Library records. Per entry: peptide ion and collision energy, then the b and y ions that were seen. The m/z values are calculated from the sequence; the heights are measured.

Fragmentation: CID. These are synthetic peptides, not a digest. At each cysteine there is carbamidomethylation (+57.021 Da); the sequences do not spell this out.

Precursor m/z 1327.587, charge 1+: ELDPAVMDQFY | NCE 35
455.214 -> 1 b4
457.208 -> 1 y3
526.251 -> 1 b5
572.235 -> 1 y4
625.319 -> 14 b6
703.276 -> 9 y5
756.360 -> 16 b7
802.344 -> 8 y6
871.387 -> 9 b8
873.381 -> 1 y7
970.434 -> 41 y8
999.445 -> 33 b9
1085.461 -> 11 y9
1146.514 -> 100 b10
1198.545 -> 1 y10

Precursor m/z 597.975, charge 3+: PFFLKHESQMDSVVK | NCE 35
173.128 -> 1 y3++
216.644 -> 1 y4++
245.128 -> 9 b2
246.181 -> 3 y2
274.158 -> 1 y5++
317.192 -> 1 b5++
339.678 -> 1 y6++
345.250 -> 1 y3
392.197 -> 6 b3
432.282 -> 8 y4
447.223 -> 1 y8++
450.242 -> 8 b7++
493.758 -> 6 b8++
505.281 -> 4 b4
547.309 -> 4 y5
557.788 -> 5 b9++
580.274 -> 22 y10++
623.308 -> 3 b10++
633.376 -> 3 b5
644.322 -> 5 y11++
678.349 -> 7 y6
680.821 -> 10 b11++
700.864 -> 16 y12++
724.337 -> 3 b12++
770.435 -> 1 b6
774.398 -> 100 y13++
806.408 -> 3 y7
823.406 -> 11 b14++
847.932 -> 31 y14++
893.440 -> 7 y8
899.477 -> 1 b7
986.509 -> 1 b8
1022.482 -> 4 y9
1114.568 -> 1 b9
1159.541 -> 4 y10
1245.609 -> 1 b10
1287.636 -> 1 y11
1360.635 -> 1 b11

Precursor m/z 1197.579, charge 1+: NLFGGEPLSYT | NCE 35
370.161 -> 1 y3
375.203 -> 1 b3
432.224 -> 1 b4
483.245 -> 1 y4
489.246 -> 1 b5
580.298 -> 100 y5
618.288 -> 8 b6
709.340 -> 4 y6
715.341 -> 2 b7
766.362 -> 3 y7
823.383 -> 12 y8
828.425 -> 24 b8
915.457 -> 33 b9
970.452 -> 25 y9
1078.520 -> 80 b10
1083.536 -> 4 y10

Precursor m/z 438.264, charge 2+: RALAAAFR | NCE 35
175.119 -> 54 y1
228.146 -> 3 b2
242.156 -> 1 b5++
268.153 -> 1 y5++
277.674 -> 1 b6++
322.187 -> 4 y2
341.230 -> 5 b3
351.208 -> 2 b7++
360.214 -> 1 y7++
393.224 -> 10 y3
412.267 -> 10 b4
464.262 -> 15 y4
483.304 -> 24 b5
535.299 -> 28 y5
554.341 -> 92 b6
648.383 -> 36 y6
701.409 -> 100 b7
719.420 -> 71 y7

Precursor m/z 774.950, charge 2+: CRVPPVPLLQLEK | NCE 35
276.155 -> 6 y2
317.139 -> 16 b2
355.194 -> 2 b6++
372.237 -> 2 y6++
389.239 -> 15 y3
403.721 -> 12 b7++
416.207 -> 19 b3
460.263 -> 12 b8++
470.297 -> 4 y8++
513.260 -> 3 b4
516.805 -> 28 b9++
517.298 -> 28 y4
518.824 -> 1 y9++
567.350 -> 4 y10++
580.834 -> 27 b10++
610.313 -> 6 b5
630.382 -> 15 y5
637.376 -> 22 b11++
701.897 -> 9 b12++
709.381 -> 100 b6
743.466 -> 23 y6
806.434 -> 2 b7
840.519 -> 50 y7
919.518 -> 27 b8
939.587 -> 2 y8
1032.602 -> 36 b9
1036.640 -> 12 y9
1133.693 -> 44 y10
1160.661 -> 30 b10
1232.761 -> 10 y11
1273.745 -> 23 b11
1388.862 -> 1 y12
1402.787 -> 23 b12

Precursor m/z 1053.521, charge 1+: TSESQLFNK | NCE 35
318.130 -> 3 b3
405.162 -> 6 b4
408.224 -> 50 y3
521.308 -> 63 y4
533.220 -> 20 b5
646.304 -> 44 b6
649.367 -> 15 y5
736.399 -> 100 y6
793.373 -> 34 b7
865.441 -> 30 y7
907.416 -> 16 b8
952.473 -> 11 y8

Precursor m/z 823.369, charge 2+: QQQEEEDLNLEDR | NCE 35
257.124 -> 4 b2
290.146 -> 22 y2
380.203 -> 1 y6++
385.183 -> 2 b3
419.188 -> 47 y3
502.238 -> 1 y8++
514.226 -> 5 b4
532.273 -> 51 y4
631.281 -> 3 y10++
643.268 -> 4 b5
646.315 -> 100 y5
695.310 -> 12 y11++
759.339 -> 49 y12++
759.400 -> 49 y6
772.311 -> 6 b6
874.427 -> 57 y7
887.338 -> 7 b7
1000.422 -> 9 b8
1003.469 -> 58 y8
1114.465 -> 9 b9
1132.512 -> 49 y9
1227.549 -> 8 b10
1261.554 -> 23 y10
1356.591 -> 5 b11
1389.613 -> 15 y11
1471.618 -> 6 b12

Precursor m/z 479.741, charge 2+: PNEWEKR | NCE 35
175.119 -> 41 y1
212.103 -> 35 b2
303.214 -> 100 y2
341.146 -> 45 b3
374.193 -> 8 y5++
392.685 -> 8 b6++
431.214 -> 50 y6++
432.257 -> 48 y3
527.225 -> 11 b4
618.336 -> 62 y4
656.267 -> 73 b5
747.378 -> 74 y5
784.362 -> 20 b6
861.421 -> 36 y6

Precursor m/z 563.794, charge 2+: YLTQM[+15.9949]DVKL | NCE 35
260.197 -> 28 y2
277.155 -> 23 b2
311.167 -> 1 y5++
359.265 -> 26 y3
375.197 -> 1 y6++
378.202 -> 7 b3
425.721 -> 17 y7++
474.292 -> 7 y4
482.263 -> 3 y8++
498.247 -> 7 b8++
506.261 -> 8 b4
621.328 -> 9 y5
653.296 -> 3 b5
749.386 -> 12 y6
768.323 -> 22 b6
850.434 -> 100 y7
867.392 -> 51 b7
963.518 -> 3 y8
995.487 -> 5 b8

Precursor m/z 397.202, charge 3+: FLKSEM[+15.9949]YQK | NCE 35
138.089 -> 1 y2++
147.113 -> 1 y1
195.131 -> 1 b3++
219.621 -> 1 y3++
238.647 -> 1 b4++
261.160 -> 9 b2
275.171 -> 1 y2
293.139 -> 2 y4++
303.168 -> 1 b5++
389.255 -> 1 b3
401.176 -> 1 y6++
438.235 -> 6 y3
458.218 -> 1 b7++
465.223 -> 100 y7++
476.287 -> 1 b4
521.766 -> 52 y8++
522.247 -> 52 b8++
585.270 -> 2 y4
605.329 -> 2 b5
714.313 -> 1 y5
752.365 -> 1 b6
801.345 -> 4 y6
915.428 -> 1 b7
929.440 -> 1 y7
1043.487 -> 1 b8